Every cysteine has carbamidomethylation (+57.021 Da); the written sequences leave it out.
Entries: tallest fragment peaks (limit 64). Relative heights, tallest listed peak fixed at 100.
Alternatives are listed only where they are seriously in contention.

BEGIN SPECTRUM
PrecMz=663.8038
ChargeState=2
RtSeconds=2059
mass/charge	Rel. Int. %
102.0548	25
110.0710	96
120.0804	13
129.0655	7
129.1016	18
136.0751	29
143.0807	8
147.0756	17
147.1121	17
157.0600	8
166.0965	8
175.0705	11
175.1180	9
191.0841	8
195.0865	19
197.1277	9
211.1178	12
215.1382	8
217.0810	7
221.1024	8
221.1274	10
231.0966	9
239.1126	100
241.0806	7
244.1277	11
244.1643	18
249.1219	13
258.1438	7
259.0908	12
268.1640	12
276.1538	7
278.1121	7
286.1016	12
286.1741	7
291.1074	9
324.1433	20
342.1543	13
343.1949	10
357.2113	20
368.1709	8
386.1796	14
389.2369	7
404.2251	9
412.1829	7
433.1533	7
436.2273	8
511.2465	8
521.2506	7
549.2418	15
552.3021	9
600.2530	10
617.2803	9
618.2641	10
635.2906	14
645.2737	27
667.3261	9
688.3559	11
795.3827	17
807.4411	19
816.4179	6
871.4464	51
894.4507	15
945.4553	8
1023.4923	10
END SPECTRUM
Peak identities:
147.11: y1 +K
276.15: y2 +E
389.24: y3 +L
552.30: y4 +Y
667.33: y5 +D
795.38: y6 +Q
894.45: y7 +V
1023.49: y8 +E
175.07: b2 +SS
433.15: b4 +EE
129.10: y1-H2O
258.14: y2-H2O
157.06: b2-H2O
286.10: b3-H2O
147.08: a2
102.05: imm. E
136.08: imm. Y
Suggested sequence: SSEEVQDYLEK
Conf.: 99%
Formula: C56H87N13O24
Theoretical neutral mass: 1325.5987 Da
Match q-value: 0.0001
Neutral mass: 1325.593 Da

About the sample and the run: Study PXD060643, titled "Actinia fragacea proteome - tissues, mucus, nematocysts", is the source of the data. Organism(s): Actinia fragacea. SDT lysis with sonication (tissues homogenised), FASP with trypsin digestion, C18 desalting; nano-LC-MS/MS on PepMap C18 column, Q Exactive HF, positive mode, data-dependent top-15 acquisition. Conditions of this sample: extract: SDT buffer protein extract, trypsin digest. Digestion protease: trypsin. Recorded with HCD fragmentation (instrument: Q Exactive HF).